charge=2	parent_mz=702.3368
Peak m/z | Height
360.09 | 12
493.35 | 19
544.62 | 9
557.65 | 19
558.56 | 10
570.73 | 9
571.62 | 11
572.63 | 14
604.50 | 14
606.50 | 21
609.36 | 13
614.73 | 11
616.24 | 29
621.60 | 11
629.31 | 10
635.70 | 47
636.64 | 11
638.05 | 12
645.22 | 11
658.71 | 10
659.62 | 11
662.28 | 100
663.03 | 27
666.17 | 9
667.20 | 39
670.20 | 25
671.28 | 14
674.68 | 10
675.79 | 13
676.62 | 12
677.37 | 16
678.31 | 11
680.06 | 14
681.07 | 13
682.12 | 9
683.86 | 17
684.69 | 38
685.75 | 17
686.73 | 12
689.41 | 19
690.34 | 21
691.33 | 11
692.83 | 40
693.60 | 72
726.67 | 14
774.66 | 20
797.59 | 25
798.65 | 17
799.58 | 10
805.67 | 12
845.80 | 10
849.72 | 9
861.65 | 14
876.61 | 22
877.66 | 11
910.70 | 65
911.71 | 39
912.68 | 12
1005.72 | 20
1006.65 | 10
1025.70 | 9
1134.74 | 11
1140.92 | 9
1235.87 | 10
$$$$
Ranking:
1. APTEEAETELWK 99%
PTMs: none
Elemental formula: C62H94N14O23
Precursor mass error: -1.8 ppm
Explained intensity: 12%
Bonds covered: 2 of 11
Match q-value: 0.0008
Order not fixed by the main ion series: P2-E5, A6-K12
What each peak is: [(667.20, "y11^2"), (693.60, "precursor-H2O^2"), (876.61, "y7"), (877.66, "y7 13C")]

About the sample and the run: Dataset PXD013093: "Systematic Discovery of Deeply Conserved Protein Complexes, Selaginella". The biological source of the sample is Selaginella moellendorffii. The enzyme used for digestion was trypsin. Run on Orbitrap Fusion Lumos. Expect fragment mass errors of up to 0.5 m/z.